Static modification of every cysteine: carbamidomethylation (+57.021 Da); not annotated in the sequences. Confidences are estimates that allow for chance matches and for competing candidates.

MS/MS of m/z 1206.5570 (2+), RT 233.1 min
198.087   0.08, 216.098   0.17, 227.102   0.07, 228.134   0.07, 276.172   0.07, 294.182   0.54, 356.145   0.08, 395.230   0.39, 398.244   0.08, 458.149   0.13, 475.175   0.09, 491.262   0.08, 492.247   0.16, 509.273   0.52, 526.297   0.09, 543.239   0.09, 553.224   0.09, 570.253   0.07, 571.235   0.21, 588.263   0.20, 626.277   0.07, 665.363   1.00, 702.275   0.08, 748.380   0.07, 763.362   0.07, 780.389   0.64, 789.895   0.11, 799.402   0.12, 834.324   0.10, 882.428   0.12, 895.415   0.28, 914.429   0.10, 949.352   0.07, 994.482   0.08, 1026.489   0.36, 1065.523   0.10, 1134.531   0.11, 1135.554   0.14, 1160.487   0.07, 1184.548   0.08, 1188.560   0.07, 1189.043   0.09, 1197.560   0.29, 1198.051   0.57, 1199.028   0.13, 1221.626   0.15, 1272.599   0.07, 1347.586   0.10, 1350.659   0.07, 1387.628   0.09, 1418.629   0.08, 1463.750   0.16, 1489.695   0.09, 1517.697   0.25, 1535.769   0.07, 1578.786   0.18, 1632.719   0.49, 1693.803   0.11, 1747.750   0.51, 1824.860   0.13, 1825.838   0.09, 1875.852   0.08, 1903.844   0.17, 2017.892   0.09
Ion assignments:
- y2, 294.18
- y3, 395.23
- y4, 509.27
- y6, 665.36
- y7, 780.39
- y8, 895.42
- y9, 994.48
- y10, 1065.52
- y11, 1221.63
- y12, 1350.66
- y13, 1463.75
- y14, 1578.79
- y14 2+, 789.90
- y15, 1693.80
- y16, 1824.86
- y18 2+, 1026.49
- y20 2+, 1134.53
- b5, 475.18
- b6, 588.26
- b8, 834.32
- b9, 949.35
- b12, 1347.59
- b13, 1418.63
- b14, 1517.70
- b15, 1632.72
- b16, 1747.75
- b18, 1903.84
- b19, 2017.89
- y2-H2O, 276.17
- y4-H2O, 491.26
- y4-NH3, 492.25
- y7-NH3, 763.36
- b5-NH3, 458.15
- b6-H2O, 570.25
- b6-NH3, 571.24
- b7-NH3, 702.28
- a14, 1489.70
- a18, 1875.85
- p-H2O 2+, 1197.56
- p-NH3 2+, 1198.05
- int. NT-H2O, 198.09
- int. NT, 216.10
- int. NL, 228.13
Suggested sequence: GSTDNLMDDIERAVDDGVNTFK
Certainty: near certain, 99%
Modified residues: none
Molecular formula: C99H158N28O40S
Theoretical neutral mass: 2411.0911 Da
Share of listed intensity explained: 83%
Bonds covered: 17 of 21
Order not shown by the fragments: G1-S2, T3-D4, G17-V18, F21-K22

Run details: Species of origin: Homo sapiens. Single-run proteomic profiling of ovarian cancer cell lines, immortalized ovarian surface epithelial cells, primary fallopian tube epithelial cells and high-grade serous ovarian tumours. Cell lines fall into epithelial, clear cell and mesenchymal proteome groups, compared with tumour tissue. Digest: trypsin. Fragmentation method: HCD.